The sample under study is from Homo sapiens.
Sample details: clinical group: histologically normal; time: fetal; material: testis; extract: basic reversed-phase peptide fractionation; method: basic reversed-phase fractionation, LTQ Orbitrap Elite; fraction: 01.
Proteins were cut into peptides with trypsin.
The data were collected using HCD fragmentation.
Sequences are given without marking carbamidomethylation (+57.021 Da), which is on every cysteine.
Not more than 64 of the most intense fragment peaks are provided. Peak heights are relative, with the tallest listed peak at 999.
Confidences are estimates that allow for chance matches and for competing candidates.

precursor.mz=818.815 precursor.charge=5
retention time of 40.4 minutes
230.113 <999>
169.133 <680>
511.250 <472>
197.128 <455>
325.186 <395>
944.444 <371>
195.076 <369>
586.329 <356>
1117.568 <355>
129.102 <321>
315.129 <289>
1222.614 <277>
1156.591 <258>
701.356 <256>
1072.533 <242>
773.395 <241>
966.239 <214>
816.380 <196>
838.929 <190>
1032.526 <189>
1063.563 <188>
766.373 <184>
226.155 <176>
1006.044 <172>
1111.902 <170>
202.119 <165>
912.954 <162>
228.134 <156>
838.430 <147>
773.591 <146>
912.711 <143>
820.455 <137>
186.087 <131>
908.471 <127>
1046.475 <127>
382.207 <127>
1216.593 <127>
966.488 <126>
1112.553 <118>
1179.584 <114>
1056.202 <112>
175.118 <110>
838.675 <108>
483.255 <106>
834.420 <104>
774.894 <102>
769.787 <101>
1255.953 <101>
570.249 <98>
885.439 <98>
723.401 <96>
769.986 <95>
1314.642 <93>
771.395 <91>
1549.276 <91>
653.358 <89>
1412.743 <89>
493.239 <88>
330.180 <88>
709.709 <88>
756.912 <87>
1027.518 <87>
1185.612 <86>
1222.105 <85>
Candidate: TQPVQGEPSAPKLEGQMGEDGNSIKVNLIKQDDGGSPIR
Chance of being right: 99%
PTMs: none; Formula: C172H285N51O62S; Matched intensity: 50%; Bond coverage: 19 of 38; Species: Homo sapiens; Order not shown by the fragments: T1-Q2, P3-Q5, G6-E7, P8-S9, P11-E14, G15-Q16, G18-E19, G21-I24, K25-V26, N27-L28, G34-I38
Fragment matches:
- y(1), 175.12
- a(2), 202.12
- y(4)-NH3^2, 228.13
- b(2), 230.11
- int. QGE, 315.13
- int. QPV, 325.19
- int. PVQG, 382.21
- int. PVQGE, 511.25
- y(6), 586.33
- int. PKLEGQ, 653.36
- y(7), 701.36
- y(22)^3, 771.40
- y(8), 816.38
- y(15)^2, 820.46
- y(9), 944.44
- y(19)^2, 1006.04
- y(29)^3, 1032.53
- y(30)^3, 1056.20
- y(20)^2, 1063.56
- y(10), 1072.53
- y(32)^3, 1117.57
- y(22)^2, 1156.59
- y(34)^3, 1179.58
- y(11), 1185.61
- y(23)^2, 1222.11
- y(25)^2, 1314.64
- y(13), 1412.74